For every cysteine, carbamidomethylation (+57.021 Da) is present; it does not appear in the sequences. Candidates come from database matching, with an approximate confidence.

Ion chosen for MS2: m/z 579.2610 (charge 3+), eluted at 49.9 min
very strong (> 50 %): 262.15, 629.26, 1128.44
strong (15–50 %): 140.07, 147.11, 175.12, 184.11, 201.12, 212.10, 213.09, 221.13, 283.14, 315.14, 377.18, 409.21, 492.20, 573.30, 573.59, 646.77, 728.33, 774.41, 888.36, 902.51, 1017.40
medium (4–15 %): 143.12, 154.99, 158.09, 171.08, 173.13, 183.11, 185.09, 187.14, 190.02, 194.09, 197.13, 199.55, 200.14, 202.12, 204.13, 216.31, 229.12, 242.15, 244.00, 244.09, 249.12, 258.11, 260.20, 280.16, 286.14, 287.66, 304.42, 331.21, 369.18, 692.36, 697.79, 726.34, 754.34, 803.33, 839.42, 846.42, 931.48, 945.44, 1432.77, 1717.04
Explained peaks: y1 +R (175.12) | y2 +S (262.15) | y3 +D (377.18) | y4 +D (492.20) | y5 +H (629.26) | y5 2+ (315.14) | y6 +V (728.33) | y7 +C (888.36) | y8 +E (1017.40) | y10 2+ +FQ (646.77) | y1-NH3 (158.09) | y9-NH3 (1128.44) | b2-H2O (212.10) | b2-NH3 (213.09) | b5-H2O (573.30) | a2 (202.12) | precursor-NH3 3+ (573.59) | internal TF-CO (221.13) | internal TF (249.12) | internal QE (258.11)
Top candidate: QTITFQECVHDDSR
Confidence: 99%
PTMs: only the fixed ones
Calculated mass: 1734.7631 Da
Precursor error: -1.1 ppm
Intensity explained: 55%
Backbone bonds with an ion: 9 of 13
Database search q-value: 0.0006
Protein match: Nidogen-1 (NID1, P14543)
Taxon: Homo sapiens
Measured neutral mass: 1734.761 Da
Stretches of unproven order: Q1-T4, F5-Q6

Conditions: The sample analysed here came from Homo sapiens. Sample conditions: material: kidney allograft glomeruli (laser-microdissected, FFPE). The enzyme used for digestion was trypsin. The measurements were made on Q Exactive.